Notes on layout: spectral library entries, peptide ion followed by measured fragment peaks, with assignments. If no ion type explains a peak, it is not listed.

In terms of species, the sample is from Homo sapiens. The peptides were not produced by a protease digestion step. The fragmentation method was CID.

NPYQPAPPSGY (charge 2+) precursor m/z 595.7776
239.102;26 "y2"
423.188;23 "y4"
486.196;14 "b4-NH3"
502.229;58 "y5-H2O"
503.225;193 "b4"
520.240;949 "y5"
654.286;14 "b6-NH3"
670.321;11 "y7-H2O"
671.315;1000 "b6"
688.330;220 "y7"
768.368;26 "b7"
816.392;13 "y8"
952.452;89 "b9"
1009.473;67 "b10"
Posterior probability: 0.99

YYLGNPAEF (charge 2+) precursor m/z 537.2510
166.086;106 "y1"
277.118;57 "y2-H2O"
295.129;35 "y2"
298.140;19 "int(PAE)"
327.134;20 "b2"
440.218;52 "b3"
445.207;26 "y4-H2O"
463.219;1000 "y4"
497.240;17 "b4"
577.261;26 "y5"
594.257;94 "b5-NH3"
611.283;931 "b5"
634.284;67 "y6"
747.369;14 "y7"
762.347;36 "b7-NH3"
779.373;95 "b7"
891.388;16 "b8-NH3"
908.416;719 "b8"
Posterior probability: 0.99